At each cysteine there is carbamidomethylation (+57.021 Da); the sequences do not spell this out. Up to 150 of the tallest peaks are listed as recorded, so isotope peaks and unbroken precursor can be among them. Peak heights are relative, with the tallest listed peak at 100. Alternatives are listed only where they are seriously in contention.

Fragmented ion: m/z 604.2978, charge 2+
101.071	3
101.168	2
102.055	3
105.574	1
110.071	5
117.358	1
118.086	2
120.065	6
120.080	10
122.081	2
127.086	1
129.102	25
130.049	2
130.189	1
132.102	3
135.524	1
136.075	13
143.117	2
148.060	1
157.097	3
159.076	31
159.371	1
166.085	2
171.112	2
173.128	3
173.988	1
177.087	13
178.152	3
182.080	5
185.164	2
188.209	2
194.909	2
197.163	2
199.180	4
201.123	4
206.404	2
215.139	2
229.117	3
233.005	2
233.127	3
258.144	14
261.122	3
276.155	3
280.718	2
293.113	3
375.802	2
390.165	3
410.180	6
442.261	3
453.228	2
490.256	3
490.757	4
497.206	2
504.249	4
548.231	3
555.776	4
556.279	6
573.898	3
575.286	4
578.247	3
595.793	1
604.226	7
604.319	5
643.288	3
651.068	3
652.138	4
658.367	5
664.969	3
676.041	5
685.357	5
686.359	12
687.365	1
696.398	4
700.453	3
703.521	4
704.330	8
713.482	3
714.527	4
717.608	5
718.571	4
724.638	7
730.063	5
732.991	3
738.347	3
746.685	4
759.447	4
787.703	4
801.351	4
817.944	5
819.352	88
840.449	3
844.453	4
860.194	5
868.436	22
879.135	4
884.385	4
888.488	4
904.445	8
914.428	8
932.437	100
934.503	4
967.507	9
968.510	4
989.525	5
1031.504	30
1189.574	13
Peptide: KM[+15.9949]LDAEDIVGT
Assignment confidence: 98%
Mods: oxidation on M2 | Calculated mass: 1206.5802 Da | Share of listed intensity explained: 57% | Residues the ladder does not order: K1-D4
Fragment assignments: 102.055 = y1-H2O; 120.065 = y1; 129.102 = internal VG-CO; 157.097 = internal VG; 159.076 = y2-H2O; 177.087 = y2; 201.123 = internal LD-CO; 229.117 = internal LD; 258.144 = y3-H2O; 276.155 = y3; 410.180 = b7^2+; 504.249 = b4; 575.286 = b5; 704.330 = b6; 801.351 = b7-H2O; 819.352 = b7; 868.436 = b8-CH4SO; 904.445 = a8; 914.428 = b8-H2O; 932.437 = b8; 967.507 = b9-CH4SO; 968.510 = b9-CH4SO isotope; 1031.504 = b9

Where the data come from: The study looks for mycobacterial peptides presented by HLA molecules on THP-1 macrophages infected with BCG, to find new tuberculosis vaccine antigens. HLA class I (W6/32) peptides were eluted from infected cells under several conditions (live or heat-killed BCG, with or without IFN-gamma plus anti-IL10, harvested at 1 or 7 days). Each sample was split into two HPLC fraction pools. The sample: organism: Homo sapiens infected with Mycobacterium bovis BCG; strain: THP-1; material: macrophage-like cells (PMA-differentiated); treatment: infection with BCG-GFP; extract: HLA class I-bound peptides (W6/32 immunoprecipitation); fraction: pooled odd HPLC fractions. No protease was added before measurement. The measurements were made on Orbitrap Fusion Lumos.